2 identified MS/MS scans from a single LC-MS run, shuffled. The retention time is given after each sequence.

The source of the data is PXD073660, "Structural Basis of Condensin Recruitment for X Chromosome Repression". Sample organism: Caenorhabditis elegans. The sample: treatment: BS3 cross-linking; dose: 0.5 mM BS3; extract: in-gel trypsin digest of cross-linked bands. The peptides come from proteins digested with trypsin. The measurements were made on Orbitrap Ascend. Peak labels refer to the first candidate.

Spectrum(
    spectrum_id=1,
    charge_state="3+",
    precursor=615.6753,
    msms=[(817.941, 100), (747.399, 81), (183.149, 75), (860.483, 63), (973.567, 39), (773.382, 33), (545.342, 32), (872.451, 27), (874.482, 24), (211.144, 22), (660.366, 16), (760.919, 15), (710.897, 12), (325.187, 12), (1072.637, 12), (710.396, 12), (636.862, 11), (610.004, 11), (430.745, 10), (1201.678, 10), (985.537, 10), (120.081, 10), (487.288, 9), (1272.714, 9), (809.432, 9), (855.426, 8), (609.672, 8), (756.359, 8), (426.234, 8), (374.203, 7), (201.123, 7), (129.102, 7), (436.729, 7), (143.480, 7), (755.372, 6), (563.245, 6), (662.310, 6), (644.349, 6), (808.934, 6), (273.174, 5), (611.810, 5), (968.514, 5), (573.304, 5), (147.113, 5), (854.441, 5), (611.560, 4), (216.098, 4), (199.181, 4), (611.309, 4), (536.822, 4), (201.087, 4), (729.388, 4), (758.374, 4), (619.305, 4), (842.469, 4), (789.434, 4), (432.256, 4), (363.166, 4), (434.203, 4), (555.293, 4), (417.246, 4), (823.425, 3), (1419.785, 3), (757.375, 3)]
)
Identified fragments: [(147.113, "y1 +K"), (432.256, "y3 +RE"), (545.342, "y4 +L"), (273.174, "y4++"), (660.366, "y5 +D"), (747.399, "y6 +S"), (374.203, "y6++"), (860.483, "y7 +I"), (430.745, "y7++"), (973.567, "y8 +L"), (487.288, "y8++"), (1072.637, "y9 +V"), (536.822, "y9++"), (1201.678, "y10 +E"), (1272.714, "y11 +A"), (636.862, "y11++"), (1419.785, "y12 +F"), (710.396, "y12++"), (760.919, "y13++ +T"), (817.941, "y14++ +N"), (874.482, "y15++ +I"), (211.144, "b2 +PI"), (325.187, "b3 +N"), (426.234, "b4 +T"), (573.304, "b5 +F"), (773.382, "b7 +AE"), (872.451, "b8 +V"), (985.537, "b9 +L"), (129.102, "y1-H2O"), (729.388, "y6-H2O"), (842.469, "y7-H2O"), (808.934, "y14-H2O++"), (809.432, "y14-NH3++"), (555.293, "b5-H2O"), (755.372, "b7-H2O"), (756.359, "b7-NH3"), (854.441, "b8-H2O"), (855.426, "b8-NH3"), (968.514, "b9-NH3"), (183.149, "a2"), (609.672, "precursor-H2O+++"), (610.004, "precursor-NH3+++"), (201.087, "int AE"), (201.123, "int IS"), (216.098, "int NT"), (363.166, "int NTF"), (434.203, "int NTFA"), (120.081, "F immonium"), (710.897, "y12++ isotope")]
Suggested sequence: PINTFAEVLISDLREK, probability 0.99
RT: 64.7 min

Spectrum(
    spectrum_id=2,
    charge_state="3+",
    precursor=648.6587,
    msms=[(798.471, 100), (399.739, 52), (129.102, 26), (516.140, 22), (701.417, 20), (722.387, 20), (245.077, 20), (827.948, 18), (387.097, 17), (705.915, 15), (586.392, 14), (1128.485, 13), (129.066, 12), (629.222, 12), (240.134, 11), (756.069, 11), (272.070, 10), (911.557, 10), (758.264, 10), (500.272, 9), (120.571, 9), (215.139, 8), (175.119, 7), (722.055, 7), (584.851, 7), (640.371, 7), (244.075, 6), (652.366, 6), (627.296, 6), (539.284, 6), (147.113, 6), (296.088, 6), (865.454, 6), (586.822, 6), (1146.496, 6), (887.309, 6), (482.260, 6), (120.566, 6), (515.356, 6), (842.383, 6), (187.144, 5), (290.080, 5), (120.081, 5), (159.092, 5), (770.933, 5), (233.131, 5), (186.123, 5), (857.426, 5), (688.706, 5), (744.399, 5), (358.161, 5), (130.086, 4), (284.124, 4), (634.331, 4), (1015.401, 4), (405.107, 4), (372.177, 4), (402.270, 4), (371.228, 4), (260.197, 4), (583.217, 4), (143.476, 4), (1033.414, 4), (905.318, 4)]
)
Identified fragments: [(147.113, "y1 +K"), (260.197, "y2 +L"), (402.270, "y4 +AA"), (515.356, "y5 +I"), (586.392, "y6 +A"), (701.417, "y7 +N[Deamidated]"), (798.471, "y8 +P"), (399.739, "y8++"), (911.557, "y9 +L"), (584.851, "y11++ +EK"), (705.915, "y13++ +LE"), (827.948, "y15++ +DE"), (290.080, "b2 +EC[Carbamidomethyl]"), (405.107, "b3 +D"), (905.318, "b7"), (1033.414, "b8 +K"), (1146.496, "b9 +L"), (129.102, "y1-H2O"), (130.086, "y1-NH3"), (640.371, "y12-H2O++"), (272.070, "b2-H2O"), (387.097, "b3-H2O"), (516.140, "b4-H2O"), (629.222, "b5-H2O"), (758.264, "b6-H2O"), (887.309, "b7-H2O"), (1015.401, "b8-H2O"), (1128.485, "b9-H2O"), (245.077, "int DE"), (284.124, "int PN[Deamidated]A"), (358.161, "int DEL"), (371.228, "int EKL"), (372.177, "int ELE"), (500.272, "int LEEK"), (539.284, "int PN[Deamidated]AIAA")]
Suggested sequence: EC[Carbamidomethyl]DELEEKLPN[Deamidated]AIAALK, probability 0.99
RT: 51.0 min